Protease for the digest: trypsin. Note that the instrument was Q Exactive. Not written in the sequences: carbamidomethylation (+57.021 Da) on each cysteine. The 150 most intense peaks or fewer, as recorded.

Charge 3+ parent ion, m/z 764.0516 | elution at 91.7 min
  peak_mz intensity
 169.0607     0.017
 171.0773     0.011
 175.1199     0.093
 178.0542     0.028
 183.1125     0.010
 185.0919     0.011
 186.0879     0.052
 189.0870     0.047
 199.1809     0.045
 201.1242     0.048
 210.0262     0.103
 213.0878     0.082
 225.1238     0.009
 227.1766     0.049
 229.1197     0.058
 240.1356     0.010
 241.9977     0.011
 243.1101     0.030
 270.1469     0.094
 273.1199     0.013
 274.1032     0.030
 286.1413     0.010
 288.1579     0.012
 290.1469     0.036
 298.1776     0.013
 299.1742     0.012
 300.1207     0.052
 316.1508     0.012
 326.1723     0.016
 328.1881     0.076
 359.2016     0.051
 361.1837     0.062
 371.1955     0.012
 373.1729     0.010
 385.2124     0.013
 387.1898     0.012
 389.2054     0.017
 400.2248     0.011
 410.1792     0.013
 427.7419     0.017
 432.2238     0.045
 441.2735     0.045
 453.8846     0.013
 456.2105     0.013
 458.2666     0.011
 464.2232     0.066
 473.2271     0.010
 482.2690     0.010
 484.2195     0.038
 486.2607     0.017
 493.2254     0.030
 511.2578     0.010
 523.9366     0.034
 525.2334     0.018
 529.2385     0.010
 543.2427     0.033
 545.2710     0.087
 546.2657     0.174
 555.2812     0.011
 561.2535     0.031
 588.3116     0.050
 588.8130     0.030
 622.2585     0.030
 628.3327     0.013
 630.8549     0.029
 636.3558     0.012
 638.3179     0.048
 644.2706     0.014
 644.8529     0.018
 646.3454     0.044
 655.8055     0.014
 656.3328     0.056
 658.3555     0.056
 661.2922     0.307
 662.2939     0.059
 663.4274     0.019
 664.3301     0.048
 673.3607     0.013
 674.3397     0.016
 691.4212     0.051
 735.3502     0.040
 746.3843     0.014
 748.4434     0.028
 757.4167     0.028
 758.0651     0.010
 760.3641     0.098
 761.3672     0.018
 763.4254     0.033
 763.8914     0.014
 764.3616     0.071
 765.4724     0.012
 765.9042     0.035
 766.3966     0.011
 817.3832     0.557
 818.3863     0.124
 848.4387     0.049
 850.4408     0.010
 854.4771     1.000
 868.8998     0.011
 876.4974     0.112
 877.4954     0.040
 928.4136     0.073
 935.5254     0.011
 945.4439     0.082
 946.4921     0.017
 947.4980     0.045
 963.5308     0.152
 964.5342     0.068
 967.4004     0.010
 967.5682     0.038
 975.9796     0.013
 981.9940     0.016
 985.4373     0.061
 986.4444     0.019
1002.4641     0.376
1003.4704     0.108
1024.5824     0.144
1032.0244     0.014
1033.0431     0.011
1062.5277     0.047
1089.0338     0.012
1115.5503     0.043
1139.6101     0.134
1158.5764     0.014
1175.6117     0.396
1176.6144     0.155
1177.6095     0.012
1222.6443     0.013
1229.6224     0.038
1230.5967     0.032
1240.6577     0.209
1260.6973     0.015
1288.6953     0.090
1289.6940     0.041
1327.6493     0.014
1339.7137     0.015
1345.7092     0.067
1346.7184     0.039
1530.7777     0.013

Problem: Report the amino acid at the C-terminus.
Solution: Arginine, written R.

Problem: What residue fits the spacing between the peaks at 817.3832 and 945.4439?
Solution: The difference is 128.0607, which corresponds to glutamine (Q), residue mass 128.0586.

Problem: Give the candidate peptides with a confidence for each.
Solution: IDVLLHGQSPDIGQGVDNAADR 99%

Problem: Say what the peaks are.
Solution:
y1	175.12
y2	290.15
y3	361.18
y4	432.22
y5	546.27
y6	661.29
y7	760.36
y8	817.38
y9	945.44
y9 2+	473.23
y10	1002.46
y11	1115.55
y17 2+	868.90
y19 2+	981.99
y21 2+	1089.03
b2	229.12
b3	328.19
b4	441.27
b6	691.42
b7	748.44
b8	876.50
b9	963.53
b9 2+	482.27
b11	1175.61
b11 2+	588.31
b12	1288.70
b12 2+	644.85
b13	1345.71
b13 2+	673.36
b15 2+	765.90
y2-NH3	273.12
y5-NH3	529.24
y6-NH3	644.27
y9-NH3	928.41
y9-H2O 2+	464.22
y10-NH3	985.44
y10-NH3 2+	493.23
y13-NH3 2+	655.81
b11-NH3	1158.58
a2	201.12
a12	1260.70
SP internal	185.09
GQ internal	186.09
LL-CO internal	199.18
PD internal	213.09
LL internal	227.18
GQG internal	243.11
DIG internal	286.14
IGQ internal	299.17
SPD internal	300.12
PDI internal	326.17
HGQS internal	410.18
PDIGQ internal	511.26
b11 2+ 13C	588.81
y6 13C	662.29
y7 13C	761.37
y8 13C	818.39
b8 13C	877.50
b9 13C	964.53
y10-NH3 13C	986.44
y10 13C	1003.47
b11 13C	1176.61
b11 13C2	1177.61
b12 13C	1289.69
b13 13C	1346.72
Likely also present: STVTDGLPVIGESPR, charge 2, m/z 764.41; its peaks: b2 189.09, b3 288.16, b4 389.21, y5 545.27, b6 561.25, y6 658.36, b7 674.34, y8 854.48, y9 967.57, y10 1024.58, y11 1139.61, y12 1240.66